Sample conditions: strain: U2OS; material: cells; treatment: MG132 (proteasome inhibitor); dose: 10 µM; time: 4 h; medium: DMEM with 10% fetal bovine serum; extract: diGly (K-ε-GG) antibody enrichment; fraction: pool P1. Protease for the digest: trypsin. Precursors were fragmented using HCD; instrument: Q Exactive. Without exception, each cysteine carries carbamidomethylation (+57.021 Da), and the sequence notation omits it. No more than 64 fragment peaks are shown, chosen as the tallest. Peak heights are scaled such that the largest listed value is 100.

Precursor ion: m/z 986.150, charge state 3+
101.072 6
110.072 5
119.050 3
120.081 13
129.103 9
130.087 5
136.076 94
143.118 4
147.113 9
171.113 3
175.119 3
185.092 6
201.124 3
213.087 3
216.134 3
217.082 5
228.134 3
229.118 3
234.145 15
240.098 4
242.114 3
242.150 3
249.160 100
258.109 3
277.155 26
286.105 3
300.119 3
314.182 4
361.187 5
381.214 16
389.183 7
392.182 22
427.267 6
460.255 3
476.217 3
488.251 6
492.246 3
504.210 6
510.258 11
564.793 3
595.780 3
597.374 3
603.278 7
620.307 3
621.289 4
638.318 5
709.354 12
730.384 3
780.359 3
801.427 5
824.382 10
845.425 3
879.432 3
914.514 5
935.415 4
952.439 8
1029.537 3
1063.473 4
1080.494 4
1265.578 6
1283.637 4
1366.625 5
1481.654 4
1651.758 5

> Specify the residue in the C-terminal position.
Lysine [K].

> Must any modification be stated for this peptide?
Yes, namely a diglycine remnant of ubiquitin on K9.

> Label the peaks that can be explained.
- 147.11: y1 +K
- 234.15: y2 +S
- 381.21: y3 +F
- 510.26: y4 +E
- 638.32: y5 +Q
- 709.35: y6 +A
- 824.38: y7 +D
- 952.44: y8 +Q
- 1080.49: y9 +Q
- 1265.58: y11 +GQ
- 1366.63: y12 +T
- 1481.65: y13 +D
- 1651.76: y15 +GL
- 277.16: b2 +YI
- 392.18: b3 +D
- 780.36: b7
- 879.43: b8 +V
- 129.10: y1-H2O
- 130.09: y1-NH3
- 216.13: y2-H2O
- 492.25: y4-H2O
- 620.31: y5-H2O
- 621.29: y5-NH3
- 935.42: y8-NH3
- 1063.47: y9-NH3
- 595.78: y10-H2O 2+
- 249.16: a2
- 143.12: internal-LG-CO
- 171.11: internal-LG
- 185.09: internal-PS
- 201.12: internal-ID-CO
- 213.09: internal-DP
- 217.08: internal-DT
- 229.12: internal-ID
- 240.10: internal-QE-H2O
- 242.11: internal-PSG
- 242.15: internal-ALG
- 258.11: internal-QE
- 300.12: internal-DPS
- 314.18: internal-K[GG]A
- 389.18: internal-PSGF
- 427.27: internal-K[GG]AL
- 476.22: internal-AQEF
- 488.25: internal-PSGFV
- 101.07: Imm-Q
- 120.08: Imm-F
- 136.08: Imm-Y

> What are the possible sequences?
* YIDPSGFVK[GG]ALGLDTGQQQDAQEFSK (confidence 99%)

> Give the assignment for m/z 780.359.
m/z 780.359 represents b7, namely the first 7 residues (YIDPSGF), charge 1+.

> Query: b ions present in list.
b2, b3, b7 and b8.